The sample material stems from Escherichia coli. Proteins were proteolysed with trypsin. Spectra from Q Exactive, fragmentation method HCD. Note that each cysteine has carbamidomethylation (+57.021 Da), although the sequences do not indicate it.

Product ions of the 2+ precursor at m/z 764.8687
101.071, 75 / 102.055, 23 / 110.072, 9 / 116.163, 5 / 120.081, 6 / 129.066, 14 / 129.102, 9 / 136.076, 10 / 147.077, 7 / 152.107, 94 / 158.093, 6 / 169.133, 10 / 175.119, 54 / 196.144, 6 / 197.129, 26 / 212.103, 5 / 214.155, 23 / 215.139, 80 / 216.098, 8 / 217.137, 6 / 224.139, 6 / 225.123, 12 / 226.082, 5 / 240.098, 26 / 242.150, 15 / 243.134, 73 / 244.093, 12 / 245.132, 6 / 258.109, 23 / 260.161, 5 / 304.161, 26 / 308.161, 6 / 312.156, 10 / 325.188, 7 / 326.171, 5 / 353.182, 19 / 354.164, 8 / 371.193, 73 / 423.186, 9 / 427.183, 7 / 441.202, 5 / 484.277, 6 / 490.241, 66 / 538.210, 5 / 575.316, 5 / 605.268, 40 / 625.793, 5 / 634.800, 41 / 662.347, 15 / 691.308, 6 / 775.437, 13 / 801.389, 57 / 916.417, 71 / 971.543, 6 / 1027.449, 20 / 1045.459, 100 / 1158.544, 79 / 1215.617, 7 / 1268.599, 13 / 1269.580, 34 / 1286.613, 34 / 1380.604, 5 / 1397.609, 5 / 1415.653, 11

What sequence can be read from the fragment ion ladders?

Precursor record: m/z 764.8687 | charge 2+ | neutral mass 1527.723 Da.

The y ladder begins at 19.018 (water plus a proton) and is read from the C-terminus:
y1 175.119: +156.101 = R
y2 304.161: +129.042 = E
y3 490.241: +186.080 = W
y4 605.268: +115.027 = D
y? 801.389: +196.121 = a gap (could be P + V, in either order)
y? 916.417: +115.028 = D
y? 1045.459: +129.042 = E
y? 1158.544: +113.085 = L/I
y? 1286.613: +128.069 = Q
y? 1415.653: +129.040 = E
Subtract the last y ion from the whole peptide (MH+): 113.08 = L/I

Reading from the N-terminal end, the b series starts at a proton (1.007):
b2 243.134: +242.127 = a gap (could be E + L/I, or K + N, in either order)
b3 371.193: +128.059 = Q
b4 484.277: +113.084 = L/I

Reading, N- to C-terminus: LEQLED[196.121 Da]DWER (unresolved stretches are given as masses). Leu and Ile weigh the same, so both are written L.

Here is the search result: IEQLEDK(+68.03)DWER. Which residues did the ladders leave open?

Gap 196.121 -> K(+68.03) (196.121)
Total: 1527.721 Da calculated, 1527.723 Da from the precursor.

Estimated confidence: 99%
Annotated peaks: immonium Q at 101.07 | immonium E at 102.06 | y1-NH3 at 158.09 | y1 at 175.12 | int(QL-CO) at 214.16 | a2 at 215.14 | b2-H2O at 225.12 | int(EQ-H2O) at 240.10 | int(QL) at 242.15 | b2 at 243.13 | int(EQ) at 258.11 | y2 at 304.16 | int(DK(+68.03)) at 312.16 | b3-H2O at 353.18 | b3-NH3 at 354.16 | b3 at 371.19 | int(DK(+68.03)D) at 427.18 | b4 at 484.28 | y3 at 490.24 | y4 at 605.27 | y9-H2O^2+ at 634.80 | y5 at 801.39 | y6 at 916.42 | y7-H2O at 1027.45 | y7 at 1045.46 | y8 at 1158.54 | y9-H2O at 1268.60 | y9-NH3 at 1269.58 | y9 at 1286.61 | y10 at 1415.65